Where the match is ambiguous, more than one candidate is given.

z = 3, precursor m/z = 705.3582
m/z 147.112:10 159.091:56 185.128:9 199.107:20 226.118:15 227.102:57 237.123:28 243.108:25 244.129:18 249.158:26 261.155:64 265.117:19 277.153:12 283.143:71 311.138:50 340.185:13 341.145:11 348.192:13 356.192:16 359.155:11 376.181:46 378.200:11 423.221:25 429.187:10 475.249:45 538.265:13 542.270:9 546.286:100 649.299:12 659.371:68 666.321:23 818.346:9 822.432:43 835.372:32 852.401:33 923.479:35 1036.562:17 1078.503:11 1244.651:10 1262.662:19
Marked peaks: 147.11 is y1; 159.09 is Imm-W; 185.13 is IA internal; 199.11 is PE-CO internal; 227.10 is PE internal; 237.12 is TY-CO internal; 243.11 is NQ internal; 244.13 is y2-NH3; 249.16 is YI-CO internal; 261.16 is y2; 265.12 is TY internal; 277.15 is YI internal; 283.14 is a2; 311.14 is b2; 340.19 is PEL internal; 348.19 is YIA internal; 356.19 is LNQ internal; 359.16 is y3-NH3; 376.18 is y3; 378.20 is LTY internal; 429.19 is NQW internal; 475.25 is y4; 538.27 is b4; 542.27 is LNQW internal; 546.29 is y5; 649.30 is b5-NH3; 659.37 is y6; 666.32 is b5; 822.43 is y7; 835.37 is b6-NH3; 852.40 is b6; 923.48 is y8; 1036.56 is y9; 1078.50 is b8; 1244.65 is y11-H2O; 1262.66 is y11
Peptide call: YFLNQWPELTYIAVDNK
P(correct): 99%
Other possibilities: -
PTMs: none | Calculated monoisotopic mass: 2113.0520 Da | Explained intensity: 95% | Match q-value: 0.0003 | Protein match: N-alpha-acetyltransferase 30 (MAK3, Q03503) | Residues: 38-54 | Taxon: Saccharomyces cerevisiae | Precursor neutral mass: 2113.053 Da | Order not shown by the fragments: Y1-F2, L3-N4, P7-E8

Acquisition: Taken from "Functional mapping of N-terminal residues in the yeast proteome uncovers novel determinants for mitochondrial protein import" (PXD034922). Species of origin: Saccharomyces cerevisiae. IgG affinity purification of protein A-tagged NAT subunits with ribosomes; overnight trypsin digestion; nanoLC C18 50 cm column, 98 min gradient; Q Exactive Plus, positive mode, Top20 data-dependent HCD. Sample conditions: strain: BY4741; material: cells; genotype: MAK3-protein A tagged; treatment: bait Mak3p (NatC); extract: IgG affinity purification of translating ribosomes (sel-TRAP). Protein digestion was performed with trypsin. Fragmentation type: HCD.